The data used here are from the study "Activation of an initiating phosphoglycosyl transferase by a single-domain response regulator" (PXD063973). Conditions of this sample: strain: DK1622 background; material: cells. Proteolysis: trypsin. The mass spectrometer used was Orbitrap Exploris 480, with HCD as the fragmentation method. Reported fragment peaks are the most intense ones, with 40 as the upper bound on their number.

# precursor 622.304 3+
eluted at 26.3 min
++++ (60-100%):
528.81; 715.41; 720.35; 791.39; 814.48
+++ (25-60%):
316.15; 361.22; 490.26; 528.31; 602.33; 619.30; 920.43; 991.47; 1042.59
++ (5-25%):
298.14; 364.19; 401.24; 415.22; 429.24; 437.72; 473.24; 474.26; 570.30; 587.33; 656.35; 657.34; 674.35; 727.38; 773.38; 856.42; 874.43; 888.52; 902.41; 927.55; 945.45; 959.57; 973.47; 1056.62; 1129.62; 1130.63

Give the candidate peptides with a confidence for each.
QLTMLSAEAEATEESVR - confident, 99%

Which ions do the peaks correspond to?
y3 361.22; y4-17 473.24; y4 490.26; b5-17 570.30; b5 587.33; y5 619.30; b6-18 656.35; b6-17 657.34; b6 674.35; y6 720.35; b7-18 727.38; y7-18 773.38; y7 791.39; b8-18 856.42; b8 874.43; y8-18 902.41; y8 920.43; y9-18 973.47; y9 991.47
Likely co-fragmented peptide: LSDIVLQEVAR [z=2] - b3 316.15; b4 429.24; y4 474.26; b5 528.31; y5 602.33; y6 715.41; y7 814.48; y9 1042.59; y10 1129.62